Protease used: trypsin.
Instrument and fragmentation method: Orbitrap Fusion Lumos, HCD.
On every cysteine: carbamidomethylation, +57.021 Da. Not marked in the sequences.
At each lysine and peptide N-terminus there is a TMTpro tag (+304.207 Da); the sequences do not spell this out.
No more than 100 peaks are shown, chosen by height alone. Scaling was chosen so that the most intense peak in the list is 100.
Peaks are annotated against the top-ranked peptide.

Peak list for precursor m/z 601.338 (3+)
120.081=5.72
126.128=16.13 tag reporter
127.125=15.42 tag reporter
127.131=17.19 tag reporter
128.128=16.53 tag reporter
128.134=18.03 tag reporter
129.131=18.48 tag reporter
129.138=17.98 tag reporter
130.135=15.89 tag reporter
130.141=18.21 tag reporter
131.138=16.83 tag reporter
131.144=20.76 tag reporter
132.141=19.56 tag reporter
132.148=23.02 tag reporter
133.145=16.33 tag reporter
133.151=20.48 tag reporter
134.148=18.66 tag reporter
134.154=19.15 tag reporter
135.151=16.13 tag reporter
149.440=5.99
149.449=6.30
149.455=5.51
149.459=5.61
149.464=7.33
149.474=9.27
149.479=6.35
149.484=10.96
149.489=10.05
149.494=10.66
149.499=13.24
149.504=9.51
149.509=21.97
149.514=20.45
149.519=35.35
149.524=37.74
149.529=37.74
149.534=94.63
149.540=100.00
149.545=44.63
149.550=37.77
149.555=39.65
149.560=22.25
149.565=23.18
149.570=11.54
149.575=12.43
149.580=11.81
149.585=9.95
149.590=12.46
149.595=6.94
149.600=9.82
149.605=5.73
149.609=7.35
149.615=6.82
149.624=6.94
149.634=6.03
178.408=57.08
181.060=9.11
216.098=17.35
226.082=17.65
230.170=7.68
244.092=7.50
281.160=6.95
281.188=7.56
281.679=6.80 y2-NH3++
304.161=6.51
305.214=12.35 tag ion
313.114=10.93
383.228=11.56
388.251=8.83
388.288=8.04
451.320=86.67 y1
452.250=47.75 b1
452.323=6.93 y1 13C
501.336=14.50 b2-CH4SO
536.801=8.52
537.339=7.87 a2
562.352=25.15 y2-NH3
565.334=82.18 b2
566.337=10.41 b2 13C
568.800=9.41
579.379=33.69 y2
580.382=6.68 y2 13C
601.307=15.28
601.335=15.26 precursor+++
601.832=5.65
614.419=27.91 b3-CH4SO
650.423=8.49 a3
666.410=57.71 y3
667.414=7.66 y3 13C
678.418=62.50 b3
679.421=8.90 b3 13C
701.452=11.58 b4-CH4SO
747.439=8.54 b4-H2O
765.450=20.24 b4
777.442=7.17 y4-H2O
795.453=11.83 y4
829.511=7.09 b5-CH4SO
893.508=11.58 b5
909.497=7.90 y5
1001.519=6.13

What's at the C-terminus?
K = lysine.

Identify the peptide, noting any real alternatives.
{"M(ox)LLSQNESQK": "99%"}

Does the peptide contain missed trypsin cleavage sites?
Missed sites: 0.

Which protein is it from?
UPF0711 protein C18orf21 (C18orf21, Q32NC0), residues 192 to 201.